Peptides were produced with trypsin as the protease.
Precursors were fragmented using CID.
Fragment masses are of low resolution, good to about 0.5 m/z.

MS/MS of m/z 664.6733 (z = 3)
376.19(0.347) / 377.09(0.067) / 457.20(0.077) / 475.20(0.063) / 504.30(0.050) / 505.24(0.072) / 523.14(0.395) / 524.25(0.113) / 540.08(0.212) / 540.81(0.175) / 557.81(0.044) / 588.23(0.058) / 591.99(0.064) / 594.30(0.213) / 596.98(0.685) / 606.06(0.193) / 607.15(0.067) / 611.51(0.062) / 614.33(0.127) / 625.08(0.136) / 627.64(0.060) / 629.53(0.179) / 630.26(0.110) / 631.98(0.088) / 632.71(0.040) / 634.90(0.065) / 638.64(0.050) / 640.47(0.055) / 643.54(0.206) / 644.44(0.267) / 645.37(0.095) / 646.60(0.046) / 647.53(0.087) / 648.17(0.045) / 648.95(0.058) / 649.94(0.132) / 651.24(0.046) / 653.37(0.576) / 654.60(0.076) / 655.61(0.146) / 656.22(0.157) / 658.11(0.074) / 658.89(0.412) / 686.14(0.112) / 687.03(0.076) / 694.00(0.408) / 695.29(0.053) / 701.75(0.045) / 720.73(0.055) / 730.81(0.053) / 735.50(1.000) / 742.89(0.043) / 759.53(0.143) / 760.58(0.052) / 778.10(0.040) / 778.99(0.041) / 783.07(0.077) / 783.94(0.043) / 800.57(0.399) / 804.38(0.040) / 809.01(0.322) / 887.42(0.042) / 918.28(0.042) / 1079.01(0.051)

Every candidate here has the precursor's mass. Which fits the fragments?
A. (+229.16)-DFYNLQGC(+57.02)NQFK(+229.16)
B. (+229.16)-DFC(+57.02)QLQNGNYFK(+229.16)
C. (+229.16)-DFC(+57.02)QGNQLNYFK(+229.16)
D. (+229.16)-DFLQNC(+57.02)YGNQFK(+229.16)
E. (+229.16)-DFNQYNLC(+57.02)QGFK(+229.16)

C.

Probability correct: 0.99
What each peak is: 376.19 = y1, 377.09 = y1 isotope, 505.24 = y2-H2O, 523.14 = y2, 524.25 = y2 isotope, 540.08 = b7++, 596.98 = b8++, 658.89 = precursor-H2O+++, 686.14 = y3, 735.50 = b10++, 800.57 = y4, 809.01 = b11++